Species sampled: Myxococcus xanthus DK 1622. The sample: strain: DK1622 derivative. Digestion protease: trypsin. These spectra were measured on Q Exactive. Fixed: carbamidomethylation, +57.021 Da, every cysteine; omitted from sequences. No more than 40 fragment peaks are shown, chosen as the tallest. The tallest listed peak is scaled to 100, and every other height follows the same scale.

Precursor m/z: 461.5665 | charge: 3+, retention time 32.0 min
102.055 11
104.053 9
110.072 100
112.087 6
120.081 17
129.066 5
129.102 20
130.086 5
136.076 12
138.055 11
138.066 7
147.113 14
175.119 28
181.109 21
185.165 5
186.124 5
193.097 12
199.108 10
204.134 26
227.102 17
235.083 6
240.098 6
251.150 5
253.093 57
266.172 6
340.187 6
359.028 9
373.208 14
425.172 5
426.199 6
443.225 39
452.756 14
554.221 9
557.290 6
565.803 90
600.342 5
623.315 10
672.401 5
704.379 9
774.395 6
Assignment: HDPELMESLRR (firm, 99%)
Molecular formula: C57H95N19O19S
Monoisotopic mass: 1381.6772 Da
Mass error: +0.3 ppm
Cleavages seen: 5 of 10
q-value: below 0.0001
From protein: Transcriptional regulator, LuxR family (MXAN_6889, Q1CX69)
Location: 258-268
Precursor neutral mass: 1381.678 Da
Marked peaks: imm(H) = 110.07, y9^2 = 565.80, b2 = 253.09, y1 = 175.12, PE internal = 227.10, y7^2 = 452.76, imm(E) = 102.06, y10^2 = 623.32, PE-CO internal = 199.11, imm(M) = 104.05, b4^2 = 240.10, PEL internal = 340.19, y9-NH3^2 = 557.29, imm(R-NH3) = 112.09, b2-H2O = 235.08, y4^2 = 266.17, y6-NH3 = 774.40